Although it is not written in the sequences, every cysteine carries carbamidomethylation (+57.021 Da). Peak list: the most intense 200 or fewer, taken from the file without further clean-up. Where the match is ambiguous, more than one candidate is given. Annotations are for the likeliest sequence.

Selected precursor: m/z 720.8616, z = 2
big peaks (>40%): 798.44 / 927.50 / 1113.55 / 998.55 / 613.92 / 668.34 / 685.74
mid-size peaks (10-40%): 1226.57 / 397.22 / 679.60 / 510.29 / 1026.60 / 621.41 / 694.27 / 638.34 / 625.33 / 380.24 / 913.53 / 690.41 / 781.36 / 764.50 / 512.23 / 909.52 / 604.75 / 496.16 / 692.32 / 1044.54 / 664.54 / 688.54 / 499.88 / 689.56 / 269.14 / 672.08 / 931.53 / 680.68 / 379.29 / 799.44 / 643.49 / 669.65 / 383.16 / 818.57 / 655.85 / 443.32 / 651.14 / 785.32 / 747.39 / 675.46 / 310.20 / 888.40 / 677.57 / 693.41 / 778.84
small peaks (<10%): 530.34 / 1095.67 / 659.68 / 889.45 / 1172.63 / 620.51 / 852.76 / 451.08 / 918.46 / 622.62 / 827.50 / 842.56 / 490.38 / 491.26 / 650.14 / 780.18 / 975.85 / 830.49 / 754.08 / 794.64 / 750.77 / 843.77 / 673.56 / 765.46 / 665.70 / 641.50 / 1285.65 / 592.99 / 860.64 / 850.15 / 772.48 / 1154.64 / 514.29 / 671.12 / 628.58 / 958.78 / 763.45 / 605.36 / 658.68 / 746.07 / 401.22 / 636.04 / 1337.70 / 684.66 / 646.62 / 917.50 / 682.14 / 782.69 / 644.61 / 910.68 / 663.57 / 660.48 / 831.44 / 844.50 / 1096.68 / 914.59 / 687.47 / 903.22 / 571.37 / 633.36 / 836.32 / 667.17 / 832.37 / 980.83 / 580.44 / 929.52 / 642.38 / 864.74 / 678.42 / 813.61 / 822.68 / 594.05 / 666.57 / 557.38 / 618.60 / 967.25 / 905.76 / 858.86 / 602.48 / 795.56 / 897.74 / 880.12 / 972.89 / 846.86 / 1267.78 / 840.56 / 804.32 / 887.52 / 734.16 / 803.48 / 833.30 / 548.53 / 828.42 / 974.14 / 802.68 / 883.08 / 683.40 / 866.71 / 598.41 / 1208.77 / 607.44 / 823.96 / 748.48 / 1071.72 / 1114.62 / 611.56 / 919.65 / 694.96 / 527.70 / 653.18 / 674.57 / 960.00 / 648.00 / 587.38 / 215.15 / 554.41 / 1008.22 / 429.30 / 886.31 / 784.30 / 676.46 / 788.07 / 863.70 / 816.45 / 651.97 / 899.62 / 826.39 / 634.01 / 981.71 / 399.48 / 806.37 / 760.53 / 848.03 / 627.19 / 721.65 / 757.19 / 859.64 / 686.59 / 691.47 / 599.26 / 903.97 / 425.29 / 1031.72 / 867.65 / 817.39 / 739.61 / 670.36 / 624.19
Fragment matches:
269.14: y2
397.22: y3
510.29: y4
638.34: y5
798.44: y6
927.50: y7
998.55: y8
499.88: y8^2
1113.55: y9
1226.57: y10
613.92: y10^2
664.54: y11^2
215.15: b2
443.32: b4
514.29: b5
643.49: b6
803.48: b7
931.53: b8
1044.54: b9
1172.63: b10
1285.65: b11
379.29: y3-H2O
380.24: y3-NH3
781.36: y6-NH3
310.20: b3-H2O
425.29: b4-H2O
625.33: b6-H2O
785.32: b7-H2O
1026.60: b9-H2O
644.61: b6 M+1
799.44: y6 M+1
1114.62: y9 M+1
Candidates:
* LTIDAECQLQLH (0.99)
Molecular formula: C61H101N17O21S; Monoisotopic mass: 1439.7079 Da; Mass error: +0.5 ppm; Backbone bonds with an ion: 11 of 11; Precursor neutral mass: 1439.709 Da; Order not fixed by the main ion series: none

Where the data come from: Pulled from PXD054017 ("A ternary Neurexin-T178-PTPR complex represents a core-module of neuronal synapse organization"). Species in the dataset: Mus musculus and Rattus norvegicus. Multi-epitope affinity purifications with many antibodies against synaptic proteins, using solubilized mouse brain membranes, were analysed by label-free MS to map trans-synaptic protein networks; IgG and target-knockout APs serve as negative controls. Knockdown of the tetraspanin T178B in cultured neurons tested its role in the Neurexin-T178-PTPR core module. Experimental condition: material: brain membrane fraction; treatment: affinity purification with anti-GBRA1; method: Orbitrap Elite, CID top10. Protease used: trypsin. Fragment m/z values are accurate only to about 0.5.